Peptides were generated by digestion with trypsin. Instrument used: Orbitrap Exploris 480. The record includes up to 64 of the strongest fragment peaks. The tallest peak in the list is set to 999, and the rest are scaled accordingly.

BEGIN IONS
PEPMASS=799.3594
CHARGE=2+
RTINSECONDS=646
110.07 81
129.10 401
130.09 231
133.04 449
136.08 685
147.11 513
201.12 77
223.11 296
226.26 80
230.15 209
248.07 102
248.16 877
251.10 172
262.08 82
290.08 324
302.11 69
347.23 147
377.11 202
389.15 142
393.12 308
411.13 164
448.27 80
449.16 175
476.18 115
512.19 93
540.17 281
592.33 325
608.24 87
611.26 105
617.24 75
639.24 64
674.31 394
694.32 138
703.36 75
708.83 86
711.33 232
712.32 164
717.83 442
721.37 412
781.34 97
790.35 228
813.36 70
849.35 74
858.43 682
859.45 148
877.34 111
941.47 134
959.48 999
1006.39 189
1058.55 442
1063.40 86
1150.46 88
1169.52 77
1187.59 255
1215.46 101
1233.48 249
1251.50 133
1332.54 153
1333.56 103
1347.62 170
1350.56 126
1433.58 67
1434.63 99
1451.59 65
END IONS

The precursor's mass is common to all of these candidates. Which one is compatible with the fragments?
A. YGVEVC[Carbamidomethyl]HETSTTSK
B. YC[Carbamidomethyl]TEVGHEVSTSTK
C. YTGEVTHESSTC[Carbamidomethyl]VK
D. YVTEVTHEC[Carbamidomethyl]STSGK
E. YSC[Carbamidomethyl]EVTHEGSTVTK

E
Matched ions (b and y): 4 for A, 6 for B, 4 for C, 4 for D and 25 for E.

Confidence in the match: 99%
Fragment annotation:
110.07 → imm(H)
129.10 → y1-H2O
130.09 → y1-NH3
133.04 → imm(C(cam))
136.08 → imm(Y)
147.11 → y1
201.12 → VT internal
223.11 → a2
230.15 → y2-H2O
248.07 → SC[Carbamidomethyl] internal
248.16 → y2
251.10 → b2
262.08 → C[Carbamidomethyl]E-CO internal
290.08 → C[Carbamidomethyl]E internal
347.23 → y3
377.11 → SC[Carbamidomethyl]E internal
389.15 → C[Carbamidomethyl]EV internal
393.12 → b3-H2O
411.13 → b3
448.27 → y4
476.18 → SC[Carbamidomethyl]EV internal
540.17 → b4
592.33 → y6
617.24 → b11-H2O++
639.24 → b5
674.31 → y12++
703.36 → y7-H2O
708.83 → y13-H2O++
717.83 → y13++
721.37 → y7
790.35 → precursor-H2O++
849.35 → a7
858.43 → y8
877.34 → b7
941.47 → y9-H2O
959.48 → y9
1006.39 → b8
1058.55 → y10
1063.40 → b9
1150.46 → b10
1187.59 → y11
1233.48 → b11-H2O
1251.50 → b11
1332.54 → b12-H2O
1347.62 → y12
1350.56 → b12
1433.58 → b13-H2O
1434.63 → y13
1451.59 → b13